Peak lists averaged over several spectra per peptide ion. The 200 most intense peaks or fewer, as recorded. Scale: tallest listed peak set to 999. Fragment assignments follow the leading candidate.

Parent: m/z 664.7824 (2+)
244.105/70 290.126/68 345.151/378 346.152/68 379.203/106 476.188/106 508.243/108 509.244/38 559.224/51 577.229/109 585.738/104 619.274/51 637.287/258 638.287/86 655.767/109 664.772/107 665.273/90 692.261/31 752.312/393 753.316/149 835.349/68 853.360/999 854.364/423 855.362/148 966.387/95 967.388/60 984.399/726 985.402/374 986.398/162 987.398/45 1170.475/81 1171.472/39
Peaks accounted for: y3 379.203; y4 508.243; y5 637.287; y6 752.312; y7 853.360; y8 984.399; y9 1170.475; y9 2+ 585.738; b3 345.151; b4 476.188; b5 577.229; b6 692.261; y5-H2O 619.274; y7-H2O 835.349; y8-H2O 966.387; b5-H2O 559.224; p-H2O 2+ 655.767; p 2+ 664.772; int(GW) 244.105; b3 isotope 346.152; y4 isotope 509.244; y5 isotope 638.287; p 2+ isotope 665.273; y6 isotope 753.316; y7 isotope 854.364; y7 2nd isotope 855.362; y8-H2O isotope 967.388; y8 isotope 985.402; y8 2nd isotope 986.398; y8 3rd isotope 987.398; y9 isotope 1171.472
ID: TGWMTDEEFGR
Posterior probability: 0.99
Modifications: none
Elemental formula: C57H81N15O20S
Explained intensity: 99%
Bond coverage: 7 of 10

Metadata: The sample under study is from Zea mays. Fragmented using CID.